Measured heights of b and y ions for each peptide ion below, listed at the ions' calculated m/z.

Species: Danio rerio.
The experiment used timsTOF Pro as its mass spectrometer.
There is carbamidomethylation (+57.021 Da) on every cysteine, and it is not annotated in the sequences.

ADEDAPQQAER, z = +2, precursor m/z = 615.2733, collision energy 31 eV
304.162 75 y2
316.114 67 b3
375.199 100 y3
431.141 90 b4
502.178 55 b5
503.257 56 y4
631.316 40 y5
727.289 45 b7
728.369 41 y6
799.406 83 y7
855.348 30 b8
914.433 23 y8
1043.475 14 y9

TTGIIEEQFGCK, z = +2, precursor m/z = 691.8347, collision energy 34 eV
203.103 50 b2
260.124 76 b3
307.143 100 y2
364.165 74 y3
373.208 100 b4
486.292 59 b5
511.233 100 y4
615.335 71 b6
639.292 57 y5
744.377 34 b7
768.334 38 y6
872.436 13 b8
897.377 74 y7
1010.461 28 y8
1019.504 15 b9
1180.567 59 y10

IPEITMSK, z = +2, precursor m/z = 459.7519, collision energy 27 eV
211.144 1 b2
234.145 21 y2
340.187 41 b3
365.185 38 y3
453.271 6 b4
466.233 42 y4
554.318 3 b5
579.317 59 y5
685.359 1 b6
708.360 100 y6
772.391 1 b7
805.412 96 y7

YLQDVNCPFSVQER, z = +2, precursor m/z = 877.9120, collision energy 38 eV
277.155 33 b2
304.162 33 y2
405.213 45 b3
432.220 49 y3
520.240 71 b4
531.289 100 y4
618.321 57 y5
619.309 60 b5
733.352 22 b6
765.389 30 y6
862.442 29 y7
893.382 49 b7
1022.472 12 y8
1136.515 35 y9
1137.503 30 b9

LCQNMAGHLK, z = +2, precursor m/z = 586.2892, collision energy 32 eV
260.197 33 y2
274.122 27 b2
397.256 21 y3
402.181 13 b3
454.277 65 y4
516.224 46 b4
525.314 100 y5
647.264 8 b5
656.355 42 y6
718.301 34 b6
770.398 45 y7
775.323 47 b7
898.456 65 y8
912.381 20 b8
1025.466 7 b9
1058.487 25 y9

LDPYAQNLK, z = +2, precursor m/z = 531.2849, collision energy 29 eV
229.118 52 b2
260.197 64 y2
326.171 26 b3
374.240 46 y3
502.298 100 y4
573.336 74 y5
688.330 27 b6
736.399 65 y6
833.452 29 y7
948.479 56 y8

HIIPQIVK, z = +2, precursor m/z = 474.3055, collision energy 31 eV
246.181 50 y2
251.150 50 b2
359.265 49 y3
364.234 50 b3
461.287 24 b4
487.324 50 y4
584.377 50 y5
589.346 77 b5
697.461 61 y6
702.430 100 b6
801.498 21 b7
810.545 32 y7

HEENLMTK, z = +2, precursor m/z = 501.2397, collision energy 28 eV
248.160 13 y2
267.109 4 b2
379.201 31 y3
396.151 15 b3
492.285 11 y4
510.194 55 b4
606.328 13 y5
623.278 100 b5
735.371 22 y6
754.319 74 b6
855.367 11 b7
864.413 25 y7

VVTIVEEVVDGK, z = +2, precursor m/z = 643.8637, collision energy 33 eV
199.144 21 b2
204.134 14 y2
300.192 57 b3
319.161 60 y3
413.276 32 b4
418.230 40 y4
512.344 18 b5
517.298 16 y5
646.341 13 y6
770.429 5 b7
775.383 100 y7
874.452 13 y8
987.536 5 y9
1083.593 13 b10
1088.583 15 y10
1187.652 5 y11

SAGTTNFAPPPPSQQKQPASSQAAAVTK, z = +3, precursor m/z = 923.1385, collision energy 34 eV
347.229 48 y3
418.193 79 b5
418.266 35 y4
489.303 35 y5
515.780 55 y11++
532.236 29 b6
679.305 40 b7
688.399 14 y7
750.342 11 b8
847.394 11 b9
862.463 12 y9
863.958 24 y17++
869.431 62 b17++
912.484 60 y18++
944.447 48 b10
961.010 31 y19++
996.992 51 b20++
1009.537 100 y20++
1030.553 84 y11
1041.500 71 b11
1045.055 50 y21++
1118.590 76 y22++
1158.611 45 y12
1175.611 32 y23++

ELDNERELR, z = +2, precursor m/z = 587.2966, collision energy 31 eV
288.203 100 y2
358.161 16 b3
417.246 31 y3
472.204 9 b4
573.347 21 y4
601.246 8 b5
757.348 23 b6
816.432 8 y6
886.390 22 b7
931.459 21 y7
999.474 10 b8